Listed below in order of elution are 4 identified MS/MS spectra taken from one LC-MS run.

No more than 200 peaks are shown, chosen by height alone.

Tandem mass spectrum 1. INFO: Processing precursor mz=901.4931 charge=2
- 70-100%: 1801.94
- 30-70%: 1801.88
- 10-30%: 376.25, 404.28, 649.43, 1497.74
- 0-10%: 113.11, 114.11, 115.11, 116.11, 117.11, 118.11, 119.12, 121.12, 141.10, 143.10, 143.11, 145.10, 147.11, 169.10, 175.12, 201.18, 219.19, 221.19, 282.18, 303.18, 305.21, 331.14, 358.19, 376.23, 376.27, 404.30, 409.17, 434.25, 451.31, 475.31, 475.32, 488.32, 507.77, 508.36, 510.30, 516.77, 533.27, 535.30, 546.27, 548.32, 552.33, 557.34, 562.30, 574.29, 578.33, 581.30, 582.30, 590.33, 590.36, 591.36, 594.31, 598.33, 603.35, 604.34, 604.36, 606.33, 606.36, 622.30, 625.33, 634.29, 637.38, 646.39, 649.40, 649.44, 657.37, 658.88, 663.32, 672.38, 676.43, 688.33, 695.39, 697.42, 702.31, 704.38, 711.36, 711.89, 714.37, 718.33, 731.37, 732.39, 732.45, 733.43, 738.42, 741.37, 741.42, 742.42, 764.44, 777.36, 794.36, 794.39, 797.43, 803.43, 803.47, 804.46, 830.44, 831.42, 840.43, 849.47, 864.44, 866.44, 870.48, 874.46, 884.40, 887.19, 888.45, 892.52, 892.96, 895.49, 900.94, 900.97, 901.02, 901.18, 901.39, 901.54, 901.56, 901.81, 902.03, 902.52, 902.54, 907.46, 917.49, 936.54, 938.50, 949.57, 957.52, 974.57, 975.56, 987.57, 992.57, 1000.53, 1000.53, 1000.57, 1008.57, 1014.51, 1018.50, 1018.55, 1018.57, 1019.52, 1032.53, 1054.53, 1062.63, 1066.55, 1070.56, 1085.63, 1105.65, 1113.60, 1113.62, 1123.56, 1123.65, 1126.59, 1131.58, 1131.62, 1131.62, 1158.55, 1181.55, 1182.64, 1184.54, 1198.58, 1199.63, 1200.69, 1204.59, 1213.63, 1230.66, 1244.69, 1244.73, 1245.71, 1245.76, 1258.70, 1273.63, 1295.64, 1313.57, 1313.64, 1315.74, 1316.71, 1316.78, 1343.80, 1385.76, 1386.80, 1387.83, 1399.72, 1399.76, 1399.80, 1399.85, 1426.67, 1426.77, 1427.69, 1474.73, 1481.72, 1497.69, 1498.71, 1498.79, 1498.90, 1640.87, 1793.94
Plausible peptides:
1. [iTRAQ8plex]-ALDQYINFTEQR - 0.90
Molecular formula: C73[13C]7H124N21[15N]O25 | Observed mass: 1800.972 Da
Explained peaks: 1801.94 -> precursor, 376.25 -> b1, 115.11 -> reporter ion, 121.12 -> reporter ion, 1198.58 -> y9, 604.36 -> b3, 113.11 -> reporter ion, 114.11 -> reporter ion, 117.11 -> reporter ion, 794.39 -> y6, 116.11 -> reporter ion, 119.12 -> reporter ion, 175.12 -> y1, 907.46 -> y7, 118.11 -> reporter ion, 303.18 -> y2, 1008.57 -> b6, 663.32 -> y5-NH3, 895.49 -> b5, 892.96 -> precursor-NH3++, 533.27 -> y4, 1181.55 -> y9-NH3, 777.36 -> y6-NH3

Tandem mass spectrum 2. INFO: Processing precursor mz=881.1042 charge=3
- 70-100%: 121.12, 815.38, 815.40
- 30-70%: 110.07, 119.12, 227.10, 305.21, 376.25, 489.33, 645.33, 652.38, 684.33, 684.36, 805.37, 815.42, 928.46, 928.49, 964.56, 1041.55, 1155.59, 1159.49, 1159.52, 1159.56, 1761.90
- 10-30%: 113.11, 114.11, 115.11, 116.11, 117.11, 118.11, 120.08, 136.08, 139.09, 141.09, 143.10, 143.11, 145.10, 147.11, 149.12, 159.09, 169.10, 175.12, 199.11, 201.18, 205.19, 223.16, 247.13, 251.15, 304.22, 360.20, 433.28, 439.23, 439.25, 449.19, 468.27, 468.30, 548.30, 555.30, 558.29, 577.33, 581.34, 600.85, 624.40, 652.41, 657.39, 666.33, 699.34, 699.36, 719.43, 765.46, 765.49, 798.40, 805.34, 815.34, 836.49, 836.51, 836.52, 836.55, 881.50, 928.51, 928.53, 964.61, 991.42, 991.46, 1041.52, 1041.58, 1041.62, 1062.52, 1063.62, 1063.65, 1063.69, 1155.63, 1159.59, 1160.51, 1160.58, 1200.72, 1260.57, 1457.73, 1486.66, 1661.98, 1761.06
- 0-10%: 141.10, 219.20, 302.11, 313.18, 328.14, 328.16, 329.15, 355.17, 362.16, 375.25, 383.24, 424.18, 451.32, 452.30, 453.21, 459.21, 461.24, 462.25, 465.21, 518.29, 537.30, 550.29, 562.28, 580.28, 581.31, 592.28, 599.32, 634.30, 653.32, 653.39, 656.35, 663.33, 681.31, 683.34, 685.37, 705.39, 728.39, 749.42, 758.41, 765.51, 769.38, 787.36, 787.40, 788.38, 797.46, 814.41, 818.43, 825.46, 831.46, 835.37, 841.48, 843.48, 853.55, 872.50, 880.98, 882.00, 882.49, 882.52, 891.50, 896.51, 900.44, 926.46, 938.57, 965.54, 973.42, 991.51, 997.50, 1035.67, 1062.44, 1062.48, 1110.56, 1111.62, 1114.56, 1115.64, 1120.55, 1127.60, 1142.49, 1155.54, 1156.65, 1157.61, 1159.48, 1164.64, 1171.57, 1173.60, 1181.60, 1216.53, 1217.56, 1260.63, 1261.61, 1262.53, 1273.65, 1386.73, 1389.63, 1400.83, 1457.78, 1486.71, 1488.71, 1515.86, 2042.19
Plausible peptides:
1. [iTRAQ8plex]-YSEMIINPETPAWC[Carbamidomethyl]SPTGQR - 0.99
Molecular formula: C108[13C]7H177N30[15N]O36S2 | Observed mass: 2640.291 Da
Explained peaks: 121.12 -> reporter ion, 815.40 -> b4, 684.36 -> b3, 805.37 -> y7, 645.33 -> y6, 1159.52 -> y10, 928.49 -> b5, 1041.55 -> b6, 119.12 -> reporter ion, 1155.59 -> b7, 305.21 -> cleaved tag, 114.11 -> reporter ion, 159.09 -> immonium W, 558.29 -> y5, 118.11 -> reporter ion, 468.27 -> b1, 115.11 -> reporter ion, 991.46 -> y8, 116.11 -> reporter ion, 113.11 -> reporter ion, 117.11 -> reporter ion, 136.08 -> immonium Y, 1486.66 -> y13, 1260.57 -> y11, 666.33 -> b3-H2O, 360.20 -> y3, 555.30 -> b2, 1062.48 -> y9, 355.17 -> internal PAW, 461.24 -> y4, 787.40 -> a4, 973.42 -> y8-H2O, 1127.60 -> a7, 656.35 -> a3, 1389.63 -> y12, 537.30 -> b2-H2O, 787.36 -> y7-H2O, 653.32 -> y17+++, 1142.49 -> y10-NH3

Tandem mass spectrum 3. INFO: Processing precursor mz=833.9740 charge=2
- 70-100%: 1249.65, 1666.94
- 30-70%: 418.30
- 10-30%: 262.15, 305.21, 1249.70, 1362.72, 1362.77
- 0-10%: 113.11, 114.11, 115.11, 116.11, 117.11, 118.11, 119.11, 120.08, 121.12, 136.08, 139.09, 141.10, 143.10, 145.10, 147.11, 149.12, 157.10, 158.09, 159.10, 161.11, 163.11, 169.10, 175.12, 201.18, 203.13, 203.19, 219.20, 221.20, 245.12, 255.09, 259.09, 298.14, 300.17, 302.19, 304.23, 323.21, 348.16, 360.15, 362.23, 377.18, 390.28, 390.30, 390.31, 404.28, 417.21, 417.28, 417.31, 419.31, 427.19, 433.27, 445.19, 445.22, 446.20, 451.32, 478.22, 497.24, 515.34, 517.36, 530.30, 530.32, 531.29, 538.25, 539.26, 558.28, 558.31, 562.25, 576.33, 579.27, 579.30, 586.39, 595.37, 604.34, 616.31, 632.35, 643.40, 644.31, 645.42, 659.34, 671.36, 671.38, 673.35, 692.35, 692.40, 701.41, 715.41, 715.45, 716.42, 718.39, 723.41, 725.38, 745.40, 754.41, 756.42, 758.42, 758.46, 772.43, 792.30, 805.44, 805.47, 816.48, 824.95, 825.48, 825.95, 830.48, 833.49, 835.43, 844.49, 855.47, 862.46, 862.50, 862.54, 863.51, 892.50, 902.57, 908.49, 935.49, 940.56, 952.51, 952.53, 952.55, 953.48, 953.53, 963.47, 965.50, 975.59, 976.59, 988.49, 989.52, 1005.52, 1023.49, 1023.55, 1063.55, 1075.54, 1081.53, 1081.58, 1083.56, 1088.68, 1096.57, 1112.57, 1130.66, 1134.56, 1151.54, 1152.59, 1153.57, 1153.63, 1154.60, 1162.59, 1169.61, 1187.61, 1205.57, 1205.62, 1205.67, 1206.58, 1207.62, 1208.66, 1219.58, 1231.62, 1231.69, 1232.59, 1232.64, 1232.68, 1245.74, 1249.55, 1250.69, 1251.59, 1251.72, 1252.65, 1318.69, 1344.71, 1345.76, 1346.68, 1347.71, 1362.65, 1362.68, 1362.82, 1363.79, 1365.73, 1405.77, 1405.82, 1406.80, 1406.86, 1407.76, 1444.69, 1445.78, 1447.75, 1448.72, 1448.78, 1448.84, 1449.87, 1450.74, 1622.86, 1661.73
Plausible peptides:
1. [iTRAQ8plex]-LPAEFILTTDSR - 0.99
Molecular formula: C68[13C]7H123N18[15N]O23 | Observed mass: 1665.933 Da
Explained peaks: 1666.94 -> precursor, 1249.65 -> y11, 418.30 -> b1, 262.15 -> y2, 305.21 -> cleaved tag, 114.11 -> reporter ion, 121.12 -> reporter ion, 113.11 -> reporter ion, 390.30 -> a1, 119.11 -> reporter ion, 117.11 -> reporter ion, 118.11 -> reporter ion, 298.14 -> internal PAE, 116.11 -> reporter ion, 952.51 -> y8, 692.35 -> y6, 175.12 -> y1, 115.11 -> reporter ion, 1232.64 -> y11-NH3, 169.10 -> internal PA, 975.59 -> b6, 805.44 -> y7, 1088.68 -> b7, 245.12 -> y2-NH3, 1231.62 -> y11-H2O, 671.38 -> internal PAEFIL, 862.50 -> b5, 158.09 -> y1-NH3, 1134.56 -> y10-H2O, 377.18 -> y3, 586.39 -> b3, 579.27 -> y5, 478.22 -> y4, 1152.59 -> y10, 1063.55 -> y9-H2O, 1405.77 -> b10, 976.59 -> b6 isotope, 515.34 -> b2, 562.25 -> y5-NH3, 935.49 -> y8-NH3, 360.15 -> y3-NH3, 824.95 -> precursor-H2O++, 863.51 -> b5 isotope, 844.49 -> b5-H2O

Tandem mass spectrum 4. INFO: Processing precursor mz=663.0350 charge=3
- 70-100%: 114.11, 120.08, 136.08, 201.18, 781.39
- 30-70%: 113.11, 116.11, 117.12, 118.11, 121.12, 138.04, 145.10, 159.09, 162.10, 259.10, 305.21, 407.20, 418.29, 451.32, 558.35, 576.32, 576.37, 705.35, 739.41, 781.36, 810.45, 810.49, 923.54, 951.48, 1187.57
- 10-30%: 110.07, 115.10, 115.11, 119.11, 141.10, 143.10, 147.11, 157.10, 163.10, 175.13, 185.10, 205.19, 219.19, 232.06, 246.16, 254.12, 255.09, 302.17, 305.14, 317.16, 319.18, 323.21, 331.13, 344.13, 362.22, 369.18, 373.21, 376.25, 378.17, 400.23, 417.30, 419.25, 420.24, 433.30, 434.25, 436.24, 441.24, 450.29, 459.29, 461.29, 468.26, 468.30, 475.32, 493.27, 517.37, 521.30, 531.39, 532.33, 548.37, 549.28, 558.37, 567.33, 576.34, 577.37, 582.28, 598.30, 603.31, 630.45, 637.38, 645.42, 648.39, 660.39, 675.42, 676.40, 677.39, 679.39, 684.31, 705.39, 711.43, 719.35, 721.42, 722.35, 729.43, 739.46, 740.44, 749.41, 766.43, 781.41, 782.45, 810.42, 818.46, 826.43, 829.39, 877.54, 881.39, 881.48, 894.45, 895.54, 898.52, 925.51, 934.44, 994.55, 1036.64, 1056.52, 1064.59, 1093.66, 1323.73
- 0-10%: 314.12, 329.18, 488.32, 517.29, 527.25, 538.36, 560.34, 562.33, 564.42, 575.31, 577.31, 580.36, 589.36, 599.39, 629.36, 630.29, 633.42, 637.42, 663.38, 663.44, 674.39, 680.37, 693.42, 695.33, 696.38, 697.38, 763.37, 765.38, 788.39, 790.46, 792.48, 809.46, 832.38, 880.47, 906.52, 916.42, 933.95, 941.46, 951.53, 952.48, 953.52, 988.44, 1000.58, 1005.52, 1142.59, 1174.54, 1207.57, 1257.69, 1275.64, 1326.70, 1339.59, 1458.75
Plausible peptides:
1. [iTRAQ8plex]-LGTYALIGLPSSYATR - 0.99
Molecular formula: C84[13C]7H147N22[15N]O26 | Observed mass: 1986.083 Da
Explained peaks: 136.08 -> immonium Y, 781.39 -> y7, 114.11 -> reporter ion, 418.29 -> b1, 121.12 -> reporter ion, 116.11 -> reporter ion, 923.54 -> b6, 117.12 -> reporter ion, 305.21 -> cleaved tag, 810.45 -> b5, 118.11 -> reporter ion, 951.48 -> y9, 576.37 -> b3, 558.35 -> b3-H2O, 113.11 -> reporter ion, 115.10 -> reporter ion, 119.11 -> reporter ion, 475.32 -> b2, 115.11 -> reporter ion, 1093.66 -> b8, 1064.59 -> y10, 934.44 -> y9-NH3, 1036.64 -> b7, 894.45 -> y8, 577.37 -> b3 isotope, 548.37 -> a3, 721.42 -> b4-H2O, 952.48 -> y9 isotope, 763.37 -> y7-H2O

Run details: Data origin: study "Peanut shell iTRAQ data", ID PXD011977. Source organism: Arachis hypogaea. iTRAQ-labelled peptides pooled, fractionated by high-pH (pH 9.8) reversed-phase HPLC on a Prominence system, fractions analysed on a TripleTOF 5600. Conditions of this sample: run type: fraction series; material: shell; extract: high-pH reversed-phase peptide fraction; itraq channels: mixed treatment conditions. The peptides result from digestion with trypsin. Data were collected on TripleTOF 5600.